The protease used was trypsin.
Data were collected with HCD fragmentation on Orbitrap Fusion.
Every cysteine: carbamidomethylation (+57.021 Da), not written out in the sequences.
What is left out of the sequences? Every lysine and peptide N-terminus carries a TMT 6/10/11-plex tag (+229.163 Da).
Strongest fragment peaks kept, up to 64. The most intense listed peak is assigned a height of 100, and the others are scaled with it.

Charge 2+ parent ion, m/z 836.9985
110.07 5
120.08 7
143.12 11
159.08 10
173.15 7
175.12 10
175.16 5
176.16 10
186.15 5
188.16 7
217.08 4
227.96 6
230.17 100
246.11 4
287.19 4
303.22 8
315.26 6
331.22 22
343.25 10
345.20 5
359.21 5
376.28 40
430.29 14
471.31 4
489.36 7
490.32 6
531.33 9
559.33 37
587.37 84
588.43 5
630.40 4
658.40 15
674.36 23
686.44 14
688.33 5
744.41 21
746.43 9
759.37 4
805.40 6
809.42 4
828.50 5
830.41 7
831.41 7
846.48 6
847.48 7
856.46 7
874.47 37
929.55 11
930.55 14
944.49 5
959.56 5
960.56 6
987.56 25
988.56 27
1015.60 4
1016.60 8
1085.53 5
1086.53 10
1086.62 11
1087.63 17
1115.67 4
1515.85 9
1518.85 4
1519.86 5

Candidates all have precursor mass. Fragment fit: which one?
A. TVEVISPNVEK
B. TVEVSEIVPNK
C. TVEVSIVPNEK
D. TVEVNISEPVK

Answer: B
Counting the matched b and y ions gives 6 for A, 12 for B, 6 for C and 6 for D.

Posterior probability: 99%
Interpreted peaks: 230.17 -> cleaved tag | 587.37 -> y3+ | 376.28 -> y1+ | 559.33 -> b3+ | 874.47 -> b6+ | 988.56 -> b7+ M+1 | 987.56 -> b7+ | 331.22 -> b1+ | 658.40 -> b4+ | 430.29 -> b2+ | 686.44 -> y4+ | 1086.62 -> b8+ | 531.33 -> a3+ | 303.22 -> a1+ | 856.46 -> b6-H2O+ | 960.56 -> a7+ M+1 | 490.32 -> y2+ | 846.48 -> a6+ | 959.56 -> a7+ | 217.08 -> int(SE) | 1015.60 -> y7+ | 630.40 -> a4+